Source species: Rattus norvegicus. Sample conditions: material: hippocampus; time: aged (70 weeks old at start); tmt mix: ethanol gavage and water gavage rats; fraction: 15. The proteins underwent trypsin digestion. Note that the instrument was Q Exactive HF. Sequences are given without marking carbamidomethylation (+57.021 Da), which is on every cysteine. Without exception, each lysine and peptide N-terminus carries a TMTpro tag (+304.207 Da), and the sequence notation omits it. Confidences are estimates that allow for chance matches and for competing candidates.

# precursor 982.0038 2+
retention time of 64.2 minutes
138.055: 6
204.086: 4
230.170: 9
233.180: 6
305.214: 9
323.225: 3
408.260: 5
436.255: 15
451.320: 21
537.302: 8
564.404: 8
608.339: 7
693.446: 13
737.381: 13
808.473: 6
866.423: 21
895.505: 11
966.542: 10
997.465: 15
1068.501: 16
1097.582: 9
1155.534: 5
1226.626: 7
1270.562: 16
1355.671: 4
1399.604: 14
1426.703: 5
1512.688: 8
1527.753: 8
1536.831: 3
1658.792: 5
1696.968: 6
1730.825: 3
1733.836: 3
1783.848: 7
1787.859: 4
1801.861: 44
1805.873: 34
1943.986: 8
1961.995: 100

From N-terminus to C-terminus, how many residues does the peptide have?
12 residues.

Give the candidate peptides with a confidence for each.
MTAEEMASDELK
Assignment confidence: confident

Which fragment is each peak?
305.214 (whole tag); 408.260 (a1+); 436.255 (b1+); 451.320 (y1+); 537.302 (b2+); 564.404 (y2+); 608.339 (b3+); 693.446 (y3+); 737.381 (b4+); 808.473 (y4+); 866.423 (b5+); 895.505 (y5+); 966.542 (y6+); 997.465 (b6+); 1068.501 (b7+); 1097.582 (y7+); 1155.534 (b8+); 1226.626 (y8+); 1270.562 (b9+); 1355.671 (y9+); 1399.604 (b10+); 1426.703 (y10+); 1512.688 (b11+); 1527.753 (y11+)

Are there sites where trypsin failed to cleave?
None present.

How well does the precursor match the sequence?
By calculation the m/z is 982.0040, which means an error of -0.2 ppm.

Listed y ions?
y1, y2, y3, y4, y5, y6, y7, y8, y9, y10 and y11.

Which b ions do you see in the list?
b1, b2, b3, b4, b5, b6, b7, b8, b9, b10 and b11.